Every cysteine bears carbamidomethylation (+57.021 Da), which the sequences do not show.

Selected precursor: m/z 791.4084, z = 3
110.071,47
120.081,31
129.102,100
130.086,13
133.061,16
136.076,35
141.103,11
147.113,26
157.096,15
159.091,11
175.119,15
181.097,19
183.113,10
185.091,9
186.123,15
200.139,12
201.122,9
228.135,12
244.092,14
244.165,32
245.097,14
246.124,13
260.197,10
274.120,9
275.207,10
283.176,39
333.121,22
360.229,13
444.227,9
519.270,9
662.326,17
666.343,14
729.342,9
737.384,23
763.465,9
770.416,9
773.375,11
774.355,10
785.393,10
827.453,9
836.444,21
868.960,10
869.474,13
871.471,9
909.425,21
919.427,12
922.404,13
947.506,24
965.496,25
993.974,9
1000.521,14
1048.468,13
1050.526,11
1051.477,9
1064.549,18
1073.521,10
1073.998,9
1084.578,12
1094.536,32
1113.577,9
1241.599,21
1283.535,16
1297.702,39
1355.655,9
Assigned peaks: y1 = 147.113, y2 = 244.165, y9 = 871.471, y10 = 1000.521, y13 = 1297.702, y18(2+) = 869.474, y20(2+) = 947.506, y22(2+) = 1064.549, b2 = 245.097, b23(2+) = 1113.577, y1-18 = 129.102, y1-17 = 130.086, b2-64 = 181.097, b13-18 = 1241.599, b14-17 = 1355.655, p-18(3+) = 785.393, int(VGA) = 228.135, int(PGK) = 283.176, imm F = 120.081
Best candidate: M(+15.99)PSFGVSAPGKPSLEASLEVGAPK (90%)
Precursor mass error: -2.5 ppm; Explained intensity: 41%; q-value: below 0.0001; Neutral mass: 2371.203 Da; Order not shown by the fragments: M1-P2, S3-F4, G5-V6, S7-K11, P12-L14, A16-A22

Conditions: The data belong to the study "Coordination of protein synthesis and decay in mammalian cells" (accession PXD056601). The sample was prepared from Mus musculus. The protease used was trypsin. The spectra come from Orbitrap Exploris 480, and fragmentation was by HCD.